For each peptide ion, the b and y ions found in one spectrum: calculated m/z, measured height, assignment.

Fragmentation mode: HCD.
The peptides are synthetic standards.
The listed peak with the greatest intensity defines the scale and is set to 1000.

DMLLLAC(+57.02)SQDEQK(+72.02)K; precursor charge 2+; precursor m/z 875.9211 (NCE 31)
147.11|189 (y1)
247.07|787 (b2)
347.23|139 (y2)
360.16|1000 (b3)
473.24|300 (b4)
475.29|57 (y3)
547.74|19 (y8++)
586.33|125 (b5)
604.33|115 (y4)
657.36|106 (b6)
719.36|57 (y5)
847.42|75 (y6)
904.43|75 (b8)
934.45|170 (y7)
1165.52|5 (y9)
1278.60|6 (y10)

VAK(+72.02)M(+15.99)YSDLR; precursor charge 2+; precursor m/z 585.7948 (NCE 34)
171.11|125 (b2)
175.12|237 (y1)
288.20|1000 (y2)
371.23|296 (b3)
400.68|7 (y6++)
403.23|63 (y3)
490.26|176 (y4)
500.74|152 (y7++)
518.26|35 (b4)
536.26|33 (y8++)
653.33|596 (y5)
681.33|16 (b5)
800.36|483 (y6)
1000.48|169 (y7)
1071.51|122 (y8)

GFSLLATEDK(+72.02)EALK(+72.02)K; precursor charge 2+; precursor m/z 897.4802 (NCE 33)
147.11|340 (y1)
205.10|455 (b2)
292.13|870 (b3)
347.23|884 (y2)
405.21|238 (b4)
460.31|323 (y3)
518.30|45 (b5)
531.35|523 (y4)
589.33|38 (b6)
660.39|271 (y5)
860.51|278 (y6)
975.54|335 (y7)
1104.58|344 (y8)
1205.63|814 (y9)
1276.66|1000 (y10)
1389.75|412 (y11)

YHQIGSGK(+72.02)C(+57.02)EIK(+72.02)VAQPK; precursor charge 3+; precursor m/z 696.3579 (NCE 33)
147.11|111 (y1)
244.17|1000 (y2)
300.15|463 (b5++)
301.13|393 (b2)
371.73|75 (y6++)
372.22|192 (y3)
428.27|41 (y7++)
429.19|426 (b3)
443.26|331 (y4)
472.24|66 (b8++)
542.27|174 (b4)
542.33|488 (y5)
599.29|89 (b5)
686.33|93 (b6)
742.45|661 (y6)
855.53|233 (y7)
943.46|323 (b8)
984.57|186 (y8)

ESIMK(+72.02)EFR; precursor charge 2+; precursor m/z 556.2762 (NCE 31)
175.12|294 (y1)
217.08|222 (b2)
322.19|464 (y2)
326.18|77 (y4++)
330.17|110 (b3)
331.16|23 (b5++)
391.70|138 (y5++)
448.24|63 (y6++)
451.23|542 (y3)
461.21|81 (b4)
469.22|3 (b7++)
651.35|934 (y4)
782.39|1000 (y5)
895.47|177 (y6)
982.50|46 (y7)

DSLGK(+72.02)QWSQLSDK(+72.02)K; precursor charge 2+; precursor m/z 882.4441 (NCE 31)
147.11|605 (y1)
203.07|130 (b2)
316.15|301 (b3)
347.23|809 (y2)
373.17|504 (b4)
462.26|313 (y3)
549.29|630 (y4)
573.29|256 (b5)
596.30|41 (y9++)
662.37|480 (y5)
696.36|30 (y10++)
701.35|91 (b6)
724.87|20 (y11++)
790.43|204 (y6)
809.39|52 (b13++)
877.46|1000 (y7)
887.43|92 (b7)
974.46|160 (b8)
1063.54|553 (y8)
1102.52|15 (b9)
1191.60|394 (y9)
1215.60|79 (b10)
1302.63|13 (b11)
1391.72|121 (y10)
1417.66|11 (b12)
1448.74|167 (y11)
1561.82|29 (y12)

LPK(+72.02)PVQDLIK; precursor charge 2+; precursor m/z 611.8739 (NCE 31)
147.11|506 (y1)
211.14|245 (b2)
260.20|62 (y2)
304.19|15 (b5++)
368.22|123 (b6++)
373.28|16 (y3)
406.75|12 (y7++)
411.26|567 (b3)
425.74|3 (b7++)
488.31|28 (y4)
506.81|48 (y8++)
555.33|917 (y9++)
607.38|8 (b5)
616.37|37 (y5)
715.43|64 (y6)
735.44|13 (b6)
812.49|1000 (y7)
850.47|190 (b7)
963.55|68 (b8)
1012.60|218 (y8)
1076.64|6 (b9)
1109.66|63 (y9)

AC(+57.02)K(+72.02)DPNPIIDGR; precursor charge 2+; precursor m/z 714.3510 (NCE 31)
175.12|296 (y1)
232.14|838 (y2)
335.70|44 (y6++)
347.17|207 (y3)
432.19|5 (b3)
441.25|182 (y8++)
460.25|183 (y4)
573.34|19 (y5)
598.82|11 (y10++)
670.39|423 (y6)
758.31|3 (b6)
784.43|47 (y7)
855.37|8 (b7)
881.48|1000 (y8)
996.51|293 (y9)
1081.53|10 (b9)
1196.63|132 (y10)
1356.66|15 (y11)

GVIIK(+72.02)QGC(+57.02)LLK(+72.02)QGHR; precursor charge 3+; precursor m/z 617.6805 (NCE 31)
157.10|1000 (b2)
175.12|993 (y1)
249.13|89 (y4++)
270.18|736 (b3)
312.18|105 (y2)
349.19|185 (y5++)
369.20|492 (y3)
383.27|111 (b4)
405.73|13 (y6++)
462.27|62 (y7++)
497.26|507 (y4)
570.80|73 (y9++)
577.83|10 (b10++)
634.83|95 (y10++)
697.37|609 (y5)
711.44|32 (b6)
810.46|354 (y6)
838.96|354 (b14++)
847.97|6 (y13++)
923.54|103 (y7)
1041.58|28 (b9)
1140.59|168 (y9)

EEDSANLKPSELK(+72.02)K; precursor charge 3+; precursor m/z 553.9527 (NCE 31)
147.11|521 (y1)
259.09|141 (b2)
347.23|154 (y2)
387.22|366 (y6++)
444.21|29 (b8++)
451.27|153 (y7++)
460.31|156 (y3)
507.81|91 (y8++)
564.83|486 (y9++)
589.36|22 (y4)
600.35|355 (y10++)
643.87|218 (y11++)
676.39|280 (y5)
701.38|934 (y12++)
765.90|107 (y13++)
773.44|1000 (y6)
901.54|132 (y7)
1014.62|24 (y8)
1128.66|16 (y9)
1199.70|14 (y10)

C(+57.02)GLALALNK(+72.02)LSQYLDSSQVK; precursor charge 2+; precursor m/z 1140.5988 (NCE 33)
147.11|79 (y1)
246.18|111 (y2)
331.14|52 (b3)
374.24|134 (y3)
461.27|297 (y4)
548.30|653 (y5)
663.33|524 (y6)
776.41|385 (y7)
939.48|403 (y8)
1067.54|242 (y9)
1154.57|1000 (y10)
1267.65|793 (y11)
1467.77|269 (y12)
1581.81|460 (y13)
1694.90|314 (y14)
1765.93|331 (y15)
1879.02|72 (y16)